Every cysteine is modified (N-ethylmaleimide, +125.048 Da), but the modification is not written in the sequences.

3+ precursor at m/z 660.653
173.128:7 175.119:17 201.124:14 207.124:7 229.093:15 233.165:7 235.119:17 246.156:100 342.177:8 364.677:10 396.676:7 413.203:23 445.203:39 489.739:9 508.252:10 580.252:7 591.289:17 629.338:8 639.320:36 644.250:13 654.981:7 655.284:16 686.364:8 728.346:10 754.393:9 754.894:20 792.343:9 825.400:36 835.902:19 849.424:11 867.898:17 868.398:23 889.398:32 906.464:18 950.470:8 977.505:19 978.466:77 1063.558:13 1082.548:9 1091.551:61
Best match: (ac)-NYRPLYEIPHM(ox)FDAR - 45% or none of these - 55%
Peak annotations: 175.119 is y1, 246.156 is y2, 508.252 is y4, 655.284 is y5, 792.343 is y6, 396.676 is y6 2+, 889.398 is y7, 445.203 is y7 2+, 686.364 is b5, 849.424 is b6, 978.466 is b7, 489.739 is b7 2+, 1091.551 is b8, 867.898 is b13 2+, 591.289 is y5-CH4SO, 364.677 is y6-CH4SO 2+, 825.400 is y7-CH4SO, 413.203 is y7-CH4SO 2+, 728.346 is b11-NH3 2+, 950.470 is a7, 1063.558 is a8, 639.320 is parent-CH4SO 3+, 654.981 is parent-NH3 3+, 207.124 is int(PH-CO), 235.119 is int(PH), 644.250 is int(PHM(ox)FD), 868.398 is b13 2+ M+1

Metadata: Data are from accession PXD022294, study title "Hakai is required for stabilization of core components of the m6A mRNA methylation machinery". Sampled organism(s): Drosophila melanogaster. Conditions of this sample: strain: S2R+; material: cells; genotype: control knockdown (lacZ dsRNA). The peptides come from proteins digested with trypsin. Fragmentation was carried out by HCD, with Q Exactive Plus as the instrument.